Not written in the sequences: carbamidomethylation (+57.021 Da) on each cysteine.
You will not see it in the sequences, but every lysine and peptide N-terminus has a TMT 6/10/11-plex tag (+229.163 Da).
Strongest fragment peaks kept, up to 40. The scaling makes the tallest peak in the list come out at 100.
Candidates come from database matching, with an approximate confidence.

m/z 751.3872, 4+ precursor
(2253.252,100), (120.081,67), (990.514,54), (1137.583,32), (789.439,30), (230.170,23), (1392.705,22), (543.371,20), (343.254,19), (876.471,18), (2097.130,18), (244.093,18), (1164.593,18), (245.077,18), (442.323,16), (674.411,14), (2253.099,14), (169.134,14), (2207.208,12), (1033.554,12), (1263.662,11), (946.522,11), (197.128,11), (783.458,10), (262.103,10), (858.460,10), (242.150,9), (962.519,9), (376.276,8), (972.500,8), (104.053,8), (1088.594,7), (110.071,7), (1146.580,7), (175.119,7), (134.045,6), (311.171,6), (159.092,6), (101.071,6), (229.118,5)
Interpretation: IVTMDSNFVPVNDKYSMVELQD
ID confidence: probable, 90%
Precursor error: +0.5 ppm; Explained intensity: 64%; Bond coverage: 10 of 21; From protein: Alpha-2-macroglobulin-like protein 1 (A2ML1, A8K2U0); Protein's organism: Homo sapiens; Cleavage: one end was not made by the enzyme; Residues the ladder does not order: V9-L20
Fragment assignments: imm. Q 101.07, imm. M 104.05, imm. F 120.08, y1 134.05, int(VP-CO) 169.13, int(VP) 197.13, int(VE) 229.12, cleaved tag 230.17, int(LQ) 242.15, y2-H2O 244.09, y2-NH3 245.08, y2 262.10, int(PVN) 311.17, b1 343.25, b2 442.32, b3 543.37, b4 674.41, int(PVNDK) 783.46, b5 789.44, b6-H2O 858.46, b6 876.47, int(PVNDKY) 946.52, a7 962.52, b7-H2O 972.50, b7 990.51, b8 1137.58

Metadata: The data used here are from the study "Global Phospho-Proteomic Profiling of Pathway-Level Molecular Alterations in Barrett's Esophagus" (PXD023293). The sample derives from Homo sapiens. Sample conditions: material: esophageal biopsy; multiplexed: Barrett's esophagus, paired adjacent normal and non-Barrett's control biopsies. For digestion, trypsin was used. Spectra were acquired on Q Exactive HF-X. Note that fragments of known charge are reported as if singly charged.